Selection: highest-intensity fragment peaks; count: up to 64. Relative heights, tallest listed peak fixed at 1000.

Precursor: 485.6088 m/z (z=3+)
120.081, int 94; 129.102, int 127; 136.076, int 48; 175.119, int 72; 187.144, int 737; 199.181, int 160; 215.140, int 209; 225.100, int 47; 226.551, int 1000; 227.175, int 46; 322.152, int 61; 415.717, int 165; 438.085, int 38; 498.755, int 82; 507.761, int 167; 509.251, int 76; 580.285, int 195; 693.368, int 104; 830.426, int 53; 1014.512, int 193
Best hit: TLIIPSHLAYGNR (prob. 99%)
Modifications: none | Molecular formula: C66H107N19O18 | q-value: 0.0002 | Measured neutral mass: 1453.805 Da | Residues whose order the peaks leave open: T1-L2, P5-S6, Y10-N12
Fragment annotation:
| m/z | ion |
|---|---|
| 175.119 | y1 |
| 509.251 | y4 |
| 580.285 | y5 |
| 693.368 | y6 |
| 830.426 | y7 |
| 415.717 | y7++ |
| 1014.512 | y9 |
| 507.761 | y9++ |
| 215.140 | b2 |
| 498.755 | y9-H2O++ |
| 187.144 | a2 |
| 199.181 | int. LI-CO |
| 225.100 | int. SH |
| 227.175 | int. LI |
| 322.152 | int. PSH |
| 136.076 | imm Y |

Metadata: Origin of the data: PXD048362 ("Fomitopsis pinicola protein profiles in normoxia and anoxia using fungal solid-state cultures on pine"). Material from Fomitopsis pinicola was analysed. Proteolytic enzyme: trypsin. Acquisition was done on Orbitrap Exploris 480.